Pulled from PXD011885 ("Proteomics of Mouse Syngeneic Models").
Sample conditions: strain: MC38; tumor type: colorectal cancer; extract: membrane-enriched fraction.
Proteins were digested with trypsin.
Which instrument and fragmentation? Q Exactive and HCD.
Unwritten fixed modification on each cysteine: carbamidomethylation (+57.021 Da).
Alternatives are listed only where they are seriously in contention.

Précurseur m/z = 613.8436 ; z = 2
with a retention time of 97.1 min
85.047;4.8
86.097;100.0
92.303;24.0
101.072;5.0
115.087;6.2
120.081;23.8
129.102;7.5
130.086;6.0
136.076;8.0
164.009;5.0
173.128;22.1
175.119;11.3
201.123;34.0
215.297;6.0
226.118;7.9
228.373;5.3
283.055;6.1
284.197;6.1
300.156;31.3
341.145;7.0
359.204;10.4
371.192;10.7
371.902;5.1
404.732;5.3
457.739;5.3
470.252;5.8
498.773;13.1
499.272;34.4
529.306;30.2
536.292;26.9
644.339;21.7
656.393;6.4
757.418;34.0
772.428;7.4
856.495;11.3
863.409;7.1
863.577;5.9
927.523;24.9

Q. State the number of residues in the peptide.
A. Number of residues: 12.

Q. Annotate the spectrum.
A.
ion	m/z
imm L/I	86.10
y1	175.12
internal-IAV	284.20
b3	300.16
y3	359.20
b4	371.19
b5	470.25
y5	529.31
y6	644.34
y7	757.42
y8	856.50
y9	927.52

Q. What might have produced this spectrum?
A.
* DAIAVLDGIPSR | 99%

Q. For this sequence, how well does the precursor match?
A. Theory gives m/z 613.8406; the error is then +4.9 ppm.

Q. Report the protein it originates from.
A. Anaphase-promoting complex subunit 7 (Anapc7, Q9WVM3), residues 120 to 131.

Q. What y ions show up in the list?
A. y1, y3, y5, y6, y7, y8 and y9.